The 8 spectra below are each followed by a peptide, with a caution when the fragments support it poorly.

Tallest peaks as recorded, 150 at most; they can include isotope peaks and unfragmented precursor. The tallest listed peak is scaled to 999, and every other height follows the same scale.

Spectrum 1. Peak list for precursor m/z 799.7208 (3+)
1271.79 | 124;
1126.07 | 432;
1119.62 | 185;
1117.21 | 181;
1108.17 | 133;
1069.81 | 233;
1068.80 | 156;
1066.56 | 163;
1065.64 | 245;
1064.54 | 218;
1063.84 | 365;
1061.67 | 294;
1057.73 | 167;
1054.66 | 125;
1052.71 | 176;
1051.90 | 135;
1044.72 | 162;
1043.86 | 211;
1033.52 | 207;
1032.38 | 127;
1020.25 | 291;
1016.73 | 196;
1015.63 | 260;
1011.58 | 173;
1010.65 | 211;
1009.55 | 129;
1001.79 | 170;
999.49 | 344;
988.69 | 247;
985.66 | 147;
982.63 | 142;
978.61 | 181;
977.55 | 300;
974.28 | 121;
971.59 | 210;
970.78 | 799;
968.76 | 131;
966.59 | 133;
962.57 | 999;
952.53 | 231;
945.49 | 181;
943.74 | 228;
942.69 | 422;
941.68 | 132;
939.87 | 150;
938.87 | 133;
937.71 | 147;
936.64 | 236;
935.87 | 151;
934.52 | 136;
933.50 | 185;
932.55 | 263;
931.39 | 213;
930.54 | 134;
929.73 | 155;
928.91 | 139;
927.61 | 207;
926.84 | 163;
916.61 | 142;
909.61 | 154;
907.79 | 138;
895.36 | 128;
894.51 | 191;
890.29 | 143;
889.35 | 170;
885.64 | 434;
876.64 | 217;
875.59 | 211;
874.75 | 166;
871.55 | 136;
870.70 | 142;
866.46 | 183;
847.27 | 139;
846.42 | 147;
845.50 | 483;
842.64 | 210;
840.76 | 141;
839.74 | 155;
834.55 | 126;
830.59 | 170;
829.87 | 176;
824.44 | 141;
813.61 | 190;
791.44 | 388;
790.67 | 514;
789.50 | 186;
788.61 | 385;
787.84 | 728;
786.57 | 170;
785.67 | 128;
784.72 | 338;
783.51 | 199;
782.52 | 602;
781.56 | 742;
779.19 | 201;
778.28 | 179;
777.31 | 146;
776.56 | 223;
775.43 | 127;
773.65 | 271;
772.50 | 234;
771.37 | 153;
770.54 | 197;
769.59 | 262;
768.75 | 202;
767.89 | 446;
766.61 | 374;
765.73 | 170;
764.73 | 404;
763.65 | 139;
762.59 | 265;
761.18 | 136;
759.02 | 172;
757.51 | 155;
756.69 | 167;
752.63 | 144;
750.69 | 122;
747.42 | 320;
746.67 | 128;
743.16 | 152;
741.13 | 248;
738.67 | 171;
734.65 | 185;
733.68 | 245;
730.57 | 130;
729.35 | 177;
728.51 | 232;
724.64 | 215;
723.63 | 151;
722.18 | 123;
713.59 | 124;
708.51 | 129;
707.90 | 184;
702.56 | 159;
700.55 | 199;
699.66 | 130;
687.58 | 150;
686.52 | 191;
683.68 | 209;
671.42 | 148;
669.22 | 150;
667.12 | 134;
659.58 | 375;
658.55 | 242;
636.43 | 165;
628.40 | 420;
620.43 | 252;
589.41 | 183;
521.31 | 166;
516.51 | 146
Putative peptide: IYDESGSSLIGELTSGC(cam)PSPSLK
Match probability: 0.90
Ion assignments: b4 (521.31), y6 (628.40), y13++ (667.12), y14++ (723.63), b15-H2O++ (767.89), y8 (845.50), y8 13C (846.42), b17++ (885.64), y9 (932.55), y9 13C (933.50), b9 (952.53), b19++ (977.55), y10 (1033.52), b10 (1065.64), b10 13C (1066.56), b22++ (1126.07)

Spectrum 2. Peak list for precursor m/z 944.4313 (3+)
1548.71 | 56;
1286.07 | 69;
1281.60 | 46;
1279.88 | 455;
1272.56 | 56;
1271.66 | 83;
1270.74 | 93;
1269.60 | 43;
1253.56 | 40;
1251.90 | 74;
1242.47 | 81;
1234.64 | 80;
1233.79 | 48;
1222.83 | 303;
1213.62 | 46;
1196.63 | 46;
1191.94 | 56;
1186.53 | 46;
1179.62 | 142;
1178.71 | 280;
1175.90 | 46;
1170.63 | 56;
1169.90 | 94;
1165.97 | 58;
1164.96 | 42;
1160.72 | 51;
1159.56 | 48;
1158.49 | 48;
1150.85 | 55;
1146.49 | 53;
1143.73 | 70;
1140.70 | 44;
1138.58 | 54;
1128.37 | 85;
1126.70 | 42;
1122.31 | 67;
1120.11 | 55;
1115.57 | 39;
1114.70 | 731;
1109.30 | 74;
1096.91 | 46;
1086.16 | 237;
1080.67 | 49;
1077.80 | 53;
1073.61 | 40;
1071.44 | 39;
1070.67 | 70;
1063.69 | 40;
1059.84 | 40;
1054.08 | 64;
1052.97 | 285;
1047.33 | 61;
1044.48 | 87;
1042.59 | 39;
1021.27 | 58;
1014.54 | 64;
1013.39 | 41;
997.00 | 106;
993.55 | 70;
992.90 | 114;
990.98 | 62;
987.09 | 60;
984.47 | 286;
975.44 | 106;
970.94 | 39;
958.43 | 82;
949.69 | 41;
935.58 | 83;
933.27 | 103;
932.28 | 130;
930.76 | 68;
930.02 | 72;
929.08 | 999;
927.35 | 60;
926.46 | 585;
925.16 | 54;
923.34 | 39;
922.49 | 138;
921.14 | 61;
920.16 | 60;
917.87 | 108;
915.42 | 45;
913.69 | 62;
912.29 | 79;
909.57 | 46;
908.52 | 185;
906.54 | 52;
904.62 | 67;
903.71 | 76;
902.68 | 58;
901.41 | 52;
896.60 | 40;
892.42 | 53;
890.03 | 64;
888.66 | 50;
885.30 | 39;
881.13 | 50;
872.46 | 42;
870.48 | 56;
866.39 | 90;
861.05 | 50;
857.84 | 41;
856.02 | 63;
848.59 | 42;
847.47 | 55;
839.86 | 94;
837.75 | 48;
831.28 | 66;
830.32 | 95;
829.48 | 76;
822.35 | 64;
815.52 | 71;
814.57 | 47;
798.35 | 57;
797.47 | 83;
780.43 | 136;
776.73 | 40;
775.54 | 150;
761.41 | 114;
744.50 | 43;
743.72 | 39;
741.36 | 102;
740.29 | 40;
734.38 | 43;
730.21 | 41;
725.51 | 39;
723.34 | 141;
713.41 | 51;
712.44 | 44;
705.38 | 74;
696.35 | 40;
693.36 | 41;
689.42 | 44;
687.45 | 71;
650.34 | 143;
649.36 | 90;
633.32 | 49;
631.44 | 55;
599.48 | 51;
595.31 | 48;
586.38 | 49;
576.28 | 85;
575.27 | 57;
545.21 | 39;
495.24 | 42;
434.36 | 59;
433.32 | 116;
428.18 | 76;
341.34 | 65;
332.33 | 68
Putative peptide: C(cam)INSEGWQPNMILDDGGDATHLM(ox)LK
Match probability: 0.55
Runners-up: C(cam)INSEGWQPNM(ox)ILDDGGDATHLMLK (0.35)
Ion assignments for the first candidate: a5 (576.28), y6-NH3 (741.36), y7 (829.48), b7-NH3 or b14++ (830.32), y8-H2O (926.46), y8-H2O 13C (927.35), y17++ (929.08), b17-H2O++ (935.58), b8-NH3 (958.43), b8 (975.44), y18++ or b18-H2O++ (992.90), a9 (1044.48), y19++ (1086.16), y20++ (1114.70), b10 (1186.53), y22++ (1222.83), y23++ (1279.88)

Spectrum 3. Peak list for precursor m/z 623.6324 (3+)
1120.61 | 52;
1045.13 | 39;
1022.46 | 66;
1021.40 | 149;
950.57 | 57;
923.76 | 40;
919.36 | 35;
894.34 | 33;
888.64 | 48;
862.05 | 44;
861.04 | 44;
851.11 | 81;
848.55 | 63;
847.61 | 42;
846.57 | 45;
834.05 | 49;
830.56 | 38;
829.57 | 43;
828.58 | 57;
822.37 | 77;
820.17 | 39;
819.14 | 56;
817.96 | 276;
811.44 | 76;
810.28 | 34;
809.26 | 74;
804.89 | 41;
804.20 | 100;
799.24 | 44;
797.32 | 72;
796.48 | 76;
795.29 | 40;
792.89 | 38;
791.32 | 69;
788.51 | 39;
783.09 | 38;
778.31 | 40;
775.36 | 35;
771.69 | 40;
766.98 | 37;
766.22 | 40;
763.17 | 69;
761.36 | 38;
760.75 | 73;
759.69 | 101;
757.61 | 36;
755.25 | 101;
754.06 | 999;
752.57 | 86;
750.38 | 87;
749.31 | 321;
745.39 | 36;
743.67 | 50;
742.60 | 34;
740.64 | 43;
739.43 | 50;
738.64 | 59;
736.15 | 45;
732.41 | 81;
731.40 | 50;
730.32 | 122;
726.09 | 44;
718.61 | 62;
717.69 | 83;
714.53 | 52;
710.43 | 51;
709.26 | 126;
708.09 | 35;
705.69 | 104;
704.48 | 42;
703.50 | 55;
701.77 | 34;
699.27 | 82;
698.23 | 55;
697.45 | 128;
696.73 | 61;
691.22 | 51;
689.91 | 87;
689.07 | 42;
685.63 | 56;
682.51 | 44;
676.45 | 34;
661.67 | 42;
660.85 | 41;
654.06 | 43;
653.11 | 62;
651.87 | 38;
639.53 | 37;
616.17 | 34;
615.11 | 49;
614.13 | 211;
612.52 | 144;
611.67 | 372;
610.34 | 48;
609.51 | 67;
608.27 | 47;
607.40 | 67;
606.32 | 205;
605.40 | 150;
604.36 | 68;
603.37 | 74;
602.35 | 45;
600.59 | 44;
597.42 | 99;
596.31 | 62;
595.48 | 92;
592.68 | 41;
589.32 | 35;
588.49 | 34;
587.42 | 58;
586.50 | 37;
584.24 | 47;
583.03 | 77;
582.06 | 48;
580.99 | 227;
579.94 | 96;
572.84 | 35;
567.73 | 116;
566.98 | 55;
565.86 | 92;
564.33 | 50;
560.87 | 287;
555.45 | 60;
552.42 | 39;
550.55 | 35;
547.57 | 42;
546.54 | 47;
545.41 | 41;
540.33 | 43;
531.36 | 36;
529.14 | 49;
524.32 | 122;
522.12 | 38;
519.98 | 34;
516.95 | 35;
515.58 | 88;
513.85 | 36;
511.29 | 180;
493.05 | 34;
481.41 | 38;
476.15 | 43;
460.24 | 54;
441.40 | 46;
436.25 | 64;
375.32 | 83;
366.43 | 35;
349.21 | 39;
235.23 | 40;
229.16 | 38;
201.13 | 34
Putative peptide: SFMDEVIQAVQGQSSSR
Match probability: 0.99
Ion assignments: y3 (349.21), y7++ (375.32), y4 (436.25), b9++ (511.29), y10++ (524.32), b10++ (560.87), y5 (564.33), y11++ (580.99), b6 (709.26), b6 13C (710.43), b13++ (717.69), y7 (749.31), y7 13C (750.38), y14++ (752.57), b15++ or b7-H2O (804.20), y15++ (817.96), b7 (822.37), y9 (919.36), b9 (1021.40), b9 13C (1022.46)

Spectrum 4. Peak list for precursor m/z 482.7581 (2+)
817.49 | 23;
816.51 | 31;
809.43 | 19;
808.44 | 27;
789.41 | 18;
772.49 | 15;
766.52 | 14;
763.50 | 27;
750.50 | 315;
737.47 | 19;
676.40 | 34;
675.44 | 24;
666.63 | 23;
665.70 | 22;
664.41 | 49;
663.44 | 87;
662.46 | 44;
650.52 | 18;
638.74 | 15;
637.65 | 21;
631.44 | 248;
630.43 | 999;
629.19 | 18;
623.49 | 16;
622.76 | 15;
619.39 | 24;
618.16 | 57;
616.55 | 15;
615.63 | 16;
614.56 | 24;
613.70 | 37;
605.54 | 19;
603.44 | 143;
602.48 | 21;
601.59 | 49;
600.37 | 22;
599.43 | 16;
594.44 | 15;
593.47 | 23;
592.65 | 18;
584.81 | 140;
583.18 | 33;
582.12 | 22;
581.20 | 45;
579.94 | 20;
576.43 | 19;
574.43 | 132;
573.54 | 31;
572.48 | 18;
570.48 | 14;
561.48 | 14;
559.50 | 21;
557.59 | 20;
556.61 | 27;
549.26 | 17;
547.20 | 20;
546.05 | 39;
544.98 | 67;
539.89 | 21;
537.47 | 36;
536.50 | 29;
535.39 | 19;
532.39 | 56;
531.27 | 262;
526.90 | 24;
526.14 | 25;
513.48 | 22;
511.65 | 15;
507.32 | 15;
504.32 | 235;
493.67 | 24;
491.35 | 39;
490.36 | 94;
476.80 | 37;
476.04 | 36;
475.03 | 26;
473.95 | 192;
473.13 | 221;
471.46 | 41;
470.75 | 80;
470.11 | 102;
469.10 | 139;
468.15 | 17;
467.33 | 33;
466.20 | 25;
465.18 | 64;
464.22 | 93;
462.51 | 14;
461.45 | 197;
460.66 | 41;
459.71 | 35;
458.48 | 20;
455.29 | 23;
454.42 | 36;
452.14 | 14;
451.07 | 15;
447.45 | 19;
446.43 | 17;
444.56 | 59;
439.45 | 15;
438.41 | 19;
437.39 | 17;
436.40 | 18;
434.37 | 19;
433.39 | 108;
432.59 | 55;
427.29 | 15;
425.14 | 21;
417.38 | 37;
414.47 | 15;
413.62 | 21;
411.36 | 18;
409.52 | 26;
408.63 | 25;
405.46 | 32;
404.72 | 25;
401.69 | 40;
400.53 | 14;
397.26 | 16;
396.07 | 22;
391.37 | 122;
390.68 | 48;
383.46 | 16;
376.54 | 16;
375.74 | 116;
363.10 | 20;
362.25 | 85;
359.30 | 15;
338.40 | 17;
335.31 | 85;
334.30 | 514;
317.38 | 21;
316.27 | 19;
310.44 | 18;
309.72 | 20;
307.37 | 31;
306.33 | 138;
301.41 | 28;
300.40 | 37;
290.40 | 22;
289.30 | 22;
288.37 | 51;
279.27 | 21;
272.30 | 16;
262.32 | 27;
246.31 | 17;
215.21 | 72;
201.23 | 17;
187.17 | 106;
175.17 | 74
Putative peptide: DVFVITDR
Match probability: 0.99
Ion assignments: y1 (175.17), a2 (187.17), b2 (215.21), a3 (334.30), b3 (362.25), b3 13C (363.10), y6++ (375.74), y3 (391.37), b4 (461.45), b4 13C (462.51), y4 (504.32), b5 (574.43), y5 (603.44), b6 (675.44), y6 (750.50)

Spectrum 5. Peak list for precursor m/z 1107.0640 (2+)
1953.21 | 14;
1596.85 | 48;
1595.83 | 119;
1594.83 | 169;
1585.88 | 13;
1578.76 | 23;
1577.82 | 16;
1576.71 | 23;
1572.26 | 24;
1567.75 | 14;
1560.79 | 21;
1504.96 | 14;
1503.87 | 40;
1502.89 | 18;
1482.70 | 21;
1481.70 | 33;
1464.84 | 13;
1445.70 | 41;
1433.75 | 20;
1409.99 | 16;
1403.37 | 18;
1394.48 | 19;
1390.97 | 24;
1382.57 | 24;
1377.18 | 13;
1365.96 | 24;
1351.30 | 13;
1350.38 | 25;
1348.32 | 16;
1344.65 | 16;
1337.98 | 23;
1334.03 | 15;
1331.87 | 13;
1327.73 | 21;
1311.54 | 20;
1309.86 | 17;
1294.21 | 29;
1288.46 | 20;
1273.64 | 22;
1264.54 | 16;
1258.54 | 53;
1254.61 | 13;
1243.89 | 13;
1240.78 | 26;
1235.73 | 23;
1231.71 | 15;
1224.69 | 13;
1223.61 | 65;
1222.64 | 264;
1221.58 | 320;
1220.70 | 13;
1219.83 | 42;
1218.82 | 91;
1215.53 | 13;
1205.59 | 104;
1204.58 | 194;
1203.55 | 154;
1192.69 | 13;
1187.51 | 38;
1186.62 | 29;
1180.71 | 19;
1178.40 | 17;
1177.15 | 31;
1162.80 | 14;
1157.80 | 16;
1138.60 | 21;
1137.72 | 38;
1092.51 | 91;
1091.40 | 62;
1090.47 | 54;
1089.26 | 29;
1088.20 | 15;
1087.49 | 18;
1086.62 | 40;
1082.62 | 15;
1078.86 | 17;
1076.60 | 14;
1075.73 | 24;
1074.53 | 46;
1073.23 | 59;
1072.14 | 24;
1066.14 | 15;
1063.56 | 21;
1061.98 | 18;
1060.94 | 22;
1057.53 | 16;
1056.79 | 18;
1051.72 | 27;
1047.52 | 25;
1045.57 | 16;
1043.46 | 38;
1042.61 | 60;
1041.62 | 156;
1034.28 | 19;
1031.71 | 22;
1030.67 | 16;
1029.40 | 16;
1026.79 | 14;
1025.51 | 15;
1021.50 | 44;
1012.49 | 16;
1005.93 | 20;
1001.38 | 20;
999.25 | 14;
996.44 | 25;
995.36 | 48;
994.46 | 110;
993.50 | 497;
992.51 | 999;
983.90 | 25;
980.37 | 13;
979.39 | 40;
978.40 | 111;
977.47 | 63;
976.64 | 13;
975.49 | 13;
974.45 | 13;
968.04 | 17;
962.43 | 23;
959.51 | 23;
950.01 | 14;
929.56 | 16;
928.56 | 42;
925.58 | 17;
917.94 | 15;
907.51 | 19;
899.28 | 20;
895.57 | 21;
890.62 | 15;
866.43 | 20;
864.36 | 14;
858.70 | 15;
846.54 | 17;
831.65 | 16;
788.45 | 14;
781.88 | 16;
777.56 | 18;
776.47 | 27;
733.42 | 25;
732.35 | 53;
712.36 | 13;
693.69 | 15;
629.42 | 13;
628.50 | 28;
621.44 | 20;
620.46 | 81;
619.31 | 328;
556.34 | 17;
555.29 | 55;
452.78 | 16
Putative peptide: EATDFFGNLLLPYIPDM(ox)LK
Match probability: 0.99
Ion assignments: y5 (619.31), y5 13C (620.46), y6 (732.35), y6 13C (733.42), y7 (895.57), b9-H2O (977.47), b9-NH3 (978.40), b9-NH3 13C (979.39), y8 (992.51), y8 13C (993.50), b10-H2O (1090.47), b11-H2O (1203.55), b11-NH3 (1204.58), b11-NH3 13C (1205.59), y10 (1218.82), y10 13C (1219.83), b11 (1221.58), b11 13C (1222.64), b13 (1481.70), b13 13C (1482.70), b14-H2O (1576.71), b14 (1594.83), b14 13C (1595.83)

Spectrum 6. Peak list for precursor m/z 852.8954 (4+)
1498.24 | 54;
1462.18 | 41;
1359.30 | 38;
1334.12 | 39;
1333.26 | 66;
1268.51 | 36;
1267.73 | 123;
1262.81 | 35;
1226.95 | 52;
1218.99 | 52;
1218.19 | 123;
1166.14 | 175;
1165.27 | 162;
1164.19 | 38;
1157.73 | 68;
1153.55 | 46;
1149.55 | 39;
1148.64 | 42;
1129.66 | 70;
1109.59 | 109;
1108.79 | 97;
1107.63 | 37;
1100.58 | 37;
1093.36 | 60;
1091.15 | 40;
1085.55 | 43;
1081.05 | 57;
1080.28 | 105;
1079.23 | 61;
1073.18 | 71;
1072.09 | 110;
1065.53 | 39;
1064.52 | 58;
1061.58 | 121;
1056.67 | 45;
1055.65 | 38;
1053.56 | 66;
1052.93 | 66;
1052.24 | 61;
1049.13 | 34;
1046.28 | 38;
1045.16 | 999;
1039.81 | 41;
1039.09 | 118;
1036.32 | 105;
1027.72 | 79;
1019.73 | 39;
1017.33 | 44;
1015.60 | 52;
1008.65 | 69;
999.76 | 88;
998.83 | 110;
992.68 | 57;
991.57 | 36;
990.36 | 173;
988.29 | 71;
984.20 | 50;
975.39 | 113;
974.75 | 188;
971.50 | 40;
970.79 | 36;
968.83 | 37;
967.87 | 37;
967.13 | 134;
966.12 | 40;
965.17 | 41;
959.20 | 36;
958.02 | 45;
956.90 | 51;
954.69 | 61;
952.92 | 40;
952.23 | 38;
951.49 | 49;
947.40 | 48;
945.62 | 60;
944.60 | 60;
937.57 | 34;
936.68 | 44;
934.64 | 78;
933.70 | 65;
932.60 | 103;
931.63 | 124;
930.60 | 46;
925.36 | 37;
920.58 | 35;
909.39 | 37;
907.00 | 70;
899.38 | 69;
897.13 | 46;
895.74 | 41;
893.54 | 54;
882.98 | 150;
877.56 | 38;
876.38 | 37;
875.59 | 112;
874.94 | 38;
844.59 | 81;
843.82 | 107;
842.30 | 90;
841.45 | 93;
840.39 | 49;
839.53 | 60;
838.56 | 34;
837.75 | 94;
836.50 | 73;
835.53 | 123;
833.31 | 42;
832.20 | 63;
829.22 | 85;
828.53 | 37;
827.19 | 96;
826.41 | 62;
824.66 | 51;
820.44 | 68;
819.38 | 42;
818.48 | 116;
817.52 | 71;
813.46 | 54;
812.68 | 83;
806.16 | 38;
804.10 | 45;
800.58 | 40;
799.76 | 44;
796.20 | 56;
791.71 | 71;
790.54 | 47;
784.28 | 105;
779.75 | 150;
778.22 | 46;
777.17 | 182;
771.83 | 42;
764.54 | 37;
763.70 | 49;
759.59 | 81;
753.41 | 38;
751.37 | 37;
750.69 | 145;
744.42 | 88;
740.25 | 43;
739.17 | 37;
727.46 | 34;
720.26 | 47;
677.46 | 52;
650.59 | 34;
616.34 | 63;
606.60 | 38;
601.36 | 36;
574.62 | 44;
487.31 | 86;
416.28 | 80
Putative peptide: LYPSDDSTVHQPGEYDQPLYEVMQEALQR
Match probability: 0.99
Ion assignments: y3 (416.28), y4 (487.31), y5 (616.34), y6 (744.42), y7 (875.59), b17++ (967.13), y8 (974.75), y27+++ (1045.16), b19++ (1072.09), b21++ (1218.19), b22++ (1267.73)

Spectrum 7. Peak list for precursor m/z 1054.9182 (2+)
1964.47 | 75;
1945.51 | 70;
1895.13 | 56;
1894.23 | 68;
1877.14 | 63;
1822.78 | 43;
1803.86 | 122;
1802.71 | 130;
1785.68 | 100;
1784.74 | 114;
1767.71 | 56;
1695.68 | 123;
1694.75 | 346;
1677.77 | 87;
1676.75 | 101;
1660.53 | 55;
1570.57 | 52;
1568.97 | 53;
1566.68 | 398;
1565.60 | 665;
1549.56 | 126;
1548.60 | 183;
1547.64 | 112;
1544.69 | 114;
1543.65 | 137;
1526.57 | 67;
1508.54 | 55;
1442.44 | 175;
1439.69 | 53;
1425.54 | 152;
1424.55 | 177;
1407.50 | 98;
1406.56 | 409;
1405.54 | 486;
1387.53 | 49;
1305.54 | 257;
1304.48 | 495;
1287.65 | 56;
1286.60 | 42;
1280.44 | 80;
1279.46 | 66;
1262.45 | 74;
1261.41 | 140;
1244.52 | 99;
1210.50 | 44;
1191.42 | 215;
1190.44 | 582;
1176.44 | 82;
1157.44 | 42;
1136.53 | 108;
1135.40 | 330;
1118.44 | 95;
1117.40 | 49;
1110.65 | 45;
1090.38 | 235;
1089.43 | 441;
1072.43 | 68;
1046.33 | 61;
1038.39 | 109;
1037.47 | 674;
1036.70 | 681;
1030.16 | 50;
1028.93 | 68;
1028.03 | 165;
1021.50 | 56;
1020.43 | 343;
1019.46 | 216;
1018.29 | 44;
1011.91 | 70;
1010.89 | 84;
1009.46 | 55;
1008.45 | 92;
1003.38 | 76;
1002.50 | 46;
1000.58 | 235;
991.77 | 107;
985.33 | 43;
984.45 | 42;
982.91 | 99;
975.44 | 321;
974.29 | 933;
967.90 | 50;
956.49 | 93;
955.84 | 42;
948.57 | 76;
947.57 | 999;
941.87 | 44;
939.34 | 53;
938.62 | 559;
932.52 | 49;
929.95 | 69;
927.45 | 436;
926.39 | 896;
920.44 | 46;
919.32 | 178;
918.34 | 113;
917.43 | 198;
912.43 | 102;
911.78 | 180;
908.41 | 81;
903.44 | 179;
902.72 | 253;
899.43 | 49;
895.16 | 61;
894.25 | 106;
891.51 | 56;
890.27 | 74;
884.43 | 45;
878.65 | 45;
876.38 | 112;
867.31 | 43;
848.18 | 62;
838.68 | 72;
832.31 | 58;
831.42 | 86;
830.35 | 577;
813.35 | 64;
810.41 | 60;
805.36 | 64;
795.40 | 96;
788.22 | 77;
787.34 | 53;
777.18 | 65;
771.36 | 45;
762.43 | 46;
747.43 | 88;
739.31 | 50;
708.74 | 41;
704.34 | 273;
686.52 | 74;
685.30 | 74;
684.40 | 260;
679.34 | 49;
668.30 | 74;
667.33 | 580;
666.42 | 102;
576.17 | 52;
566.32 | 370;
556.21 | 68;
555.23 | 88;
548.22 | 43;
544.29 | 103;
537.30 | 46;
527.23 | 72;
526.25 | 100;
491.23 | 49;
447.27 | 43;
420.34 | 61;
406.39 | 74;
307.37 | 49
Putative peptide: SQAQEC(cam)TNTDGSYTC(cam)VC(cam)K
Match probability: 0.99
Ion assignments: b5-H2O (526.25), b5 (544.29), y4-H2O (548.22), y4 (566.32), y5 (667.33), y5 13C (668.30), b6 (704.34), b7-H2O (787.34), b7-NH3 (788.22), b7 (805.36), y6-NH3 (813.35), y6 (830.35), y6 13C (831.42), y7-H2O (899.43), y15++ (911.78), y7 (917.43), y7 13C (918.34), b8 (919.32), b8 13C (920.44), y16++ (947.57), y8-H2O (956.49), y8 (974.29), y8 13C (975.44), b9-NH3 (1003.38), b9 (1020.43), b9 13C (1021.50), y9-NH3 (1072.43), y9 (1089.43), y9 13C (1090.38), b10-H2O (1117.40), b10-NH3 (1118.44), b10 (1135.40), b10 13C (1136.53), y10 (1190.44), y10 13C (1191.42), b12-H2O (1261.41), b12 (1279.46), y11-H2O (1286.60), y11 (1304.48), y11 13C (1305.54), y12-H2O (1387.53), y12 (1405.54), y12 13C (1406.56), b13-H2O (1424.55), b13 (1442.44), b14-NH3 (1526.57), b14 (1543.65), b14 13C (1544.69), y13-H2O (1547.64), y13-NH3 (1548.60), y13-NH3 13C (1549.56), y13 (1565.60), y13 13C (1566.68), y14 (1694.75), y14 13C (1695.68), b16-H2O (1784.74), b16 (1802.71), b16 13C (1803.86), y15 (1822.78)

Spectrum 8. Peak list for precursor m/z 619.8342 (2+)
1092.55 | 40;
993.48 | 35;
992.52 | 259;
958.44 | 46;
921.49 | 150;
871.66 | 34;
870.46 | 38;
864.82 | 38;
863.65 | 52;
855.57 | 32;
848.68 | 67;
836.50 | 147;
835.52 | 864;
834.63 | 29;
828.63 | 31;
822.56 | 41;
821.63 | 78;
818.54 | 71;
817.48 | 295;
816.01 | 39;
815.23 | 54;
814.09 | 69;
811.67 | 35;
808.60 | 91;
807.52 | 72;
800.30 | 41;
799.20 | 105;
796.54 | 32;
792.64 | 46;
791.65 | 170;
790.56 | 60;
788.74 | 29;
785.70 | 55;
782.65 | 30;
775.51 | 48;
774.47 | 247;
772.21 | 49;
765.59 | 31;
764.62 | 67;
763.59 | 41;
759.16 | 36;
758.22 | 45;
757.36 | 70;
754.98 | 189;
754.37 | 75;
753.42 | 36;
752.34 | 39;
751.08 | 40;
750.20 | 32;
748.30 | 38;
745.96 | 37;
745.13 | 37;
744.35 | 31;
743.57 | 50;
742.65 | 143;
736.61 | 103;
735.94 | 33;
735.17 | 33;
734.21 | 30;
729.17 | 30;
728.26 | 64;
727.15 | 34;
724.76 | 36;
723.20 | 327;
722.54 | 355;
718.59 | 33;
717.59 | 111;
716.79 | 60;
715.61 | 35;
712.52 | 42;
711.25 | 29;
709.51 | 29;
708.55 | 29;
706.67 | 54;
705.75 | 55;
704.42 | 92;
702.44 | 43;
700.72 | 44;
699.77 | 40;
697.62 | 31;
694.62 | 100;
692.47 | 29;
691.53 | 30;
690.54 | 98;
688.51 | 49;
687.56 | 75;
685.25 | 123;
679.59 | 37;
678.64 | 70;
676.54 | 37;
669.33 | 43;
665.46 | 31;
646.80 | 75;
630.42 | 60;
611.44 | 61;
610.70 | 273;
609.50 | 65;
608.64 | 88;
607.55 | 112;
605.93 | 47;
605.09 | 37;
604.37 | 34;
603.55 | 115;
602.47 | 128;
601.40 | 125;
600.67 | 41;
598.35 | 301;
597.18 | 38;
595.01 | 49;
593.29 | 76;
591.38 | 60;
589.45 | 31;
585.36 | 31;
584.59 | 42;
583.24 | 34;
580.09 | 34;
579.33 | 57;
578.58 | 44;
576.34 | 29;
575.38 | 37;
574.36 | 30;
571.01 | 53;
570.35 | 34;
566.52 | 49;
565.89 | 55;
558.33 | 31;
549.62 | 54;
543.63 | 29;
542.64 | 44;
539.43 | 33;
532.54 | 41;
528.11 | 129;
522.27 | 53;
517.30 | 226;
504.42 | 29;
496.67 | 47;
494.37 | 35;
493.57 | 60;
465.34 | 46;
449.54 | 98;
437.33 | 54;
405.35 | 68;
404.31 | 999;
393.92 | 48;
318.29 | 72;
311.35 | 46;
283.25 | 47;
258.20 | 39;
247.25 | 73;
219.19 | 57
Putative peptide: VFAFGSLIPC(cam)K
Match probability: 0.99
Ion assignments: a2 (219.19), b2 (247.25), b3 (318.29), y3 (404.31), y3 13C (405.35), a4 (437.33), b4 (465.34), y4 (517.30), b5 (522.27), b6-H2O (591.38), prec-H2O++ (610.70), y5 (630.42), b7-H2O (704.42), y6 (717.59), y6 13C (718.59), b7 (722.54), y7 (774.47), y7 13C (775.51), b8-H2O (817.48), b8-H2O 13C (818.54), b8 (835.52), b8 13C (836.50), y8 (921.49), y9 (992.52), y9 13C (993.48), b10 (1092.55)

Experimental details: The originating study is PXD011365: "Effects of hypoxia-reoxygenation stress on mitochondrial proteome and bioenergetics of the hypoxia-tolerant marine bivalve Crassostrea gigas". The sample was obtained from Magallana gigas. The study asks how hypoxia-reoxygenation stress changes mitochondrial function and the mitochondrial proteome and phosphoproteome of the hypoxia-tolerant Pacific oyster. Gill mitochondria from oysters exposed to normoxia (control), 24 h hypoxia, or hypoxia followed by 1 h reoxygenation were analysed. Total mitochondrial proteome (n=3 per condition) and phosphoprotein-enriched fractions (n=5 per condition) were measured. The proteins underwent trypsin digestion. Fragment tolerance: 0.5 m/z.